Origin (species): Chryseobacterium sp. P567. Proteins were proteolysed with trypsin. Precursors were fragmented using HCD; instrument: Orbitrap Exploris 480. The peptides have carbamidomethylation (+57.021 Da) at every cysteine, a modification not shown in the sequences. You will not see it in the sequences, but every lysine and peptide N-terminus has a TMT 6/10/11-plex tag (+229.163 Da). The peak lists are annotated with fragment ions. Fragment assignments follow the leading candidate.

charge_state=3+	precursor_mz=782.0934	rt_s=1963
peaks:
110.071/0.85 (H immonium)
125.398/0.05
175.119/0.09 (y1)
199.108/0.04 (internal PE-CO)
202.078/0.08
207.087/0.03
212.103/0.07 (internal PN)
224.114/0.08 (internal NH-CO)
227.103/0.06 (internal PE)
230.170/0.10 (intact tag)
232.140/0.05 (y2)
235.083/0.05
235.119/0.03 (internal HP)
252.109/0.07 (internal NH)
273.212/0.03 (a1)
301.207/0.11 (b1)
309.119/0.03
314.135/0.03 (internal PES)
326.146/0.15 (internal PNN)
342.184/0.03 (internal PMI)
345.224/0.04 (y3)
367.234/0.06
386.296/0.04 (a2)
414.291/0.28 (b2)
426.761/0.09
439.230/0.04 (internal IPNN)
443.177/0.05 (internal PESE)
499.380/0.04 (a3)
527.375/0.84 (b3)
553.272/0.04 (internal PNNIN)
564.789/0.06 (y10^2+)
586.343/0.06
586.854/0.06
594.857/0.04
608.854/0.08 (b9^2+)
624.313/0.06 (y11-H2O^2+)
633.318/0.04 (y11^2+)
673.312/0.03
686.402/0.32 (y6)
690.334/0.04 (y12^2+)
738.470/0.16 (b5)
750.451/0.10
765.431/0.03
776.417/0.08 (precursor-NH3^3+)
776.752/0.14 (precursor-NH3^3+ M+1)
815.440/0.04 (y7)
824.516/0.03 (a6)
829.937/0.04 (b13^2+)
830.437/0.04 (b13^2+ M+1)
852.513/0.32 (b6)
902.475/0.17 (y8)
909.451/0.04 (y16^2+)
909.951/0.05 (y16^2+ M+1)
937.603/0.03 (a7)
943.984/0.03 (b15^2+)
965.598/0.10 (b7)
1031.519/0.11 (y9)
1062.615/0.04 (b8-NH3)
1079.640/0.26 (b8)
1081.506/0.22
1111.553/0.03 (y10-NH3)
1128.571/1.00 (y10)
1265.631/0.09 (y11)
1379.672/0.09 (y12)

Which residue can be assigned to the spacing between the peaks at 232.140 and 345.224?
The residue matching the gap of 113.084 is leucine or isoleucine (L/I), residue mass 113.084.

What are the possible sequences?
AIIPNNINHPESEPMIIGR [high]

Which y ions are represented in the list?
y1, y2, y3, y6, y7, y8, y9, y10, y11, y12 and y16.

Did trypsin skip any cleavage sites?
None.